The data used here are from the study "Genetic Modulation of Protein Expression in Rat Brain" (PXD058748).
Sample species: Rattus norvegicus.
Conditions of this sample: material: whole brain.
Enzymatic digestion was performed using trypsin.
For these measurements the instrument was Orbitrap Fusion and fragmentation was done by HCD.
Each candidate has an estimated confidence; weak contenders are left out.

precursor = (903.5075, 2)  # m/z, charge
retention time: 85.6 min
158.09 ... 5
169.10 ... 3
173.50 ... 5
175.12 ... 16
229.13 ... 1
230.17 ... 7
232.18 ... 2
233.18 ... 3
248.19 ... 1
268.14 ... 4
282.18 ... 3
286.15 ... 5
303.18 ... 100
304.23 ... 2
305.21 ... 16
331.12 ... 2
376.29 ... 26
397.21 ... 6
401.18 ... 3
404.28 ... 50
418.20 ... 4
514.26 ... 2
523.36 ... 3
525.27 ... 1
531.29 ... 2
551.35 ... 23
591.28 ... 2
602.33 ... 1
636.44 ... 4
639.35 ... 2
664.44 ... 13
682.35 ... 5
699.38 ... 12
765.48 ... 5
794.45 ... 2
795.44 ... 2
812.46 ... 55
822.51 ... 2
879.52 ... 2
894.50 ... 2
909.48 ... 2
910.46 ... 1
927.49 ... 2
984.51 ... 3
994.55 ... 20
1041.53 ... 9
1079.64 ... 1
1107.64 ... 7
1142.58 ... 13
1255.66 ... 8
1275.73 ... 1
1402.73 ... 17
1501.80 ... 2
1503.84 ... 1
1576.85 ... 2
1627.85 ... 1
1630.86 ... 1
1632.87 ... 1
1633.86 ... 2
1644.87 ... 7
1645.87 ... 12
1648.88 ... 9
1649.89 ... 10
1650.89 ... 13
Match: [TMTpro]-VFLTGGDLPALDGAR - 99%
Modifications: a TMTpro tag on the N-terminus
Bonds covered: 13 of 14
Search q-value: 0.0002
Measured neutral mass: 1805.000 Da
Stretches of unproven order: G13-A14
Assigned peaks: 158.09 (y1-NH3), 169.10 (internal-PA), 175.12 (y1), 229.13 (y2-NH3), 282.18 (internal-LPA), 286.15 (y3-NH3), 303.18 (y3), 305.21 (cleaved tag), 331.12 (internal-TGGD), 376.29 (a1), 397.21 (internal-DLPA), 401.18 (y4-NH3), 404.28 (b1), 418.20 (y4), 514.26 (y5-NH3), 523.36 (a2), 525.27 (internal-PALDGA), 531.29 (y5), 551.35 (b2), 602.33 (y6), 636.44 (a3), 664.44 (b3), 682.35 (y7-NH3), 699.38 (y7), 765.48 (b4), 794.45 (y8-H2O), 795.44 (y8-NH3), 812.46 (y8), 822.51 (b5), 879.52 (b6), 894.50 (precursor-H2O++), 909.48 (y9-H2O), 910.46 (y9-NH3), 927.49 (y9), 984.51 (y10), 994.55 (b7), 1041.53 (y11), 1079.64 (a8), 1107.64 (b8), 1142.58 (y12), 1255.66 (y13), 1275.73 (b10), 1402.73 (y14), 1503.84 (b12)